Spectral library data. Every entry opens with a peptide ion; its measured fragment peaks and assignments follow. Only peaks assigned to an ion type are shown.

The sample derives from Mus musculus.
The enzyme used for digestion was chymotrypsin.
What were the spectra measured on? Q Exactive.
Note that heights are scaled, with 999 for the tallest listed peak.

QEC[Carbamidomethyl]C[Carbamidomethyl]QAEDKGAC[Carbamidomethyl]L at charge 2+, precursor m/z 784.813
-----
133.04(498) "Imm-C(cam)"
230.11(133) "a_2"
240.10(110) "b_2-H2O"
241.08(121) "b_2-NH3"
258.11(154) "b_2"
289.10(184) "int. C[Carbamidomethyl]Q"
292.13(508) "y_2"
401.11(391) "b_3-NH3"
418.14(216) "b_3"
449.13(200) "int. C[Carbamidomethyl]C[Carbamidomethyl]Q"
548.28(241) "y_5"
663.31(246) "y_6"
760.24(246) "b_6-NH3"
775.81(999) "precursor-H2O^2"
792.36(180) "y_7"
863.39(345) "y_8"
974.43(129) "y_9-NH3"
1151.48(193) "y_10"
1260.47(154) "b_11-NH3"
-----
Confidence: 99%